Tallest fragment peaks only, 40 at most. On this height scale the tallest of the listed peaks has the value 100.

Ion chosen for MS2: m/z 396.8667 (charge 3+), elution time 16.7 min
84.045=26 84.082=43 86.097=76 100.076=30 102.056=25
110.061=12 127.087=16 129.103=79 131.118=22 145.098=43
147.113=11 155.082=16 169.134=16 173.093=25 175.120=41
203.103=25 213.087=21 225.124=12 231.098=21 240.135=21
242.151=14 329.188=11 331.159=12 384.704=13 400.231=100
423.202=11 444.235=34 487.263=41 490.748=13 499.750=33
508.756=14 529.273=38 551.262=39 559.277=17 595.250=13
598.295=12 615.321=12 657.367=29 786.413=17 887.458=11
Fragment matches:
ion	m/z
y1	175.120
y3	400.231
y4	529.273
y5	657.367
y5²⁺	329.188
y6	786.413
y7	887.458
y7²⁺	444.235
y8²⁺	508.756
y9²⁺	559.277
b2	173.093
y6-H2O²⁺	384.704
y8-H2O²⁺	499.750
b2-H2O	155.082
a2	145.098
TE-CO internal	203.103
TE-H2O internal	213.087
TE internal	231.098
immonium E-H2O	84.045
immonium K-NH3	84.082
immonium E	102.056
ID: ATETEKEPQR (prob. 0.99)
Modified residues: none
Molecular formula: C48H81N15O20
Error: +0.0 ppm
Precursor neutral mass: 1187.578 Da
Residues the ladder does not order: P8-Q9

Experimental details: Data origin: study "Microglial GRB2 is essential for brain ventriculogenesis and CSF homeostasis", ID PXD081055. Taxonomy: Mus musculus. Sample details: material: whole brain; genotype: microglia-specific Grb2 knockout (Cx3cr1-Cre Grb2 fl/fl); health: hydrocephalus. The digestion used trypsin. Spectra were acquired by HCD fragmentation; the instrument was Q Exactive Plus.